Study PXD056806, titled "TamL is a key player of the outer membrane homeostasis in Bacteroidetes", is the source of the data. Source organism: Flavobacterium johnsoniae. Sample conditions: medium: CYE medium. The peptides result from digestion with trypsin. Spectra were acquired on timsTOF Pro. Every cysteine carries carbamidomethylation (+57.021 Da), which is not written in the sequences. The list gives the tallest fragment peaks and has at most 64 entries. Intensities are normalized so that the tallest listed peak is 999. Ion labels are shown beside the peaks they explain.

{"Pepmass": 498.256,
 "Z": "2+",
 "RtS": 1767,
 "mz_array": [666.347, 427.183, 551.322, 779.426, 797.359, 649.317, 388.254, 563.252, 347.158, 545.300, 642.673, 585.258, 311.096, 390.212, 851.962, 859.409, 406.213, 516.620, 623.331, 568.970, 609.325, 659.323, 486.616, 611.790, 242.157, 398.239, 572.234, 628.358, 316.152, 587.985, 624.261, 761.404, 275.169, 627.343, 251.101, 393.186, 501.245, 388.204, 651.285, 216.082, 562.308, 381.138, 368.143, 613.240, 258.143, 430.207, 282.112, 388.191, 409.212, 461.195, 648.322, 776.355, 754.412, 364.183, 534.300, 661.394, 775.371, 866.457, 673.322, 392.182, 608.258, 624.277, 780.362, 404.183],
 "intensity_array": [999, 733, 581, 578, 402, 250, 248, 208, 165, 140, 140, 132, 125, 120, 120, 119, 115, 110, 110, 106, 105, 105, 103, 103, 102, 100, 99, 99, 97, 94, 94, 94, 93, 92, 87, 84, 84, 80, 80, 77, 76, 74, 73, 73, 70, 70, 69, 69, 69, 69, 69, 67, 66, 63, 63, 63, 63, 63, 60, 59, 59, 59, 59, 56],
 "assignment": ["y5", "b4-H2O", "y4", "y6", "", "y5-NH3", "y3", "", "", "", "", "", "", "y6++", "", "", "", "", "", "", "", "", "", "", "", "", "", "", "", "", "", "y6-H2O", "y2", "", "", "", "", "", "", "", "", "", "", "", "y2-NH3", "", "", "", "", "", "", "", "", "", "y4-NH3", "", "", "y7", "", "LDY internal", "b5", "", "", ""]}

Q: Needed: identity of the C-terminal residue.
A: K, lysine.

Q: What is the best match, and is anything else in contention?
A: ESLDYIQK
Confidence: confident, 99%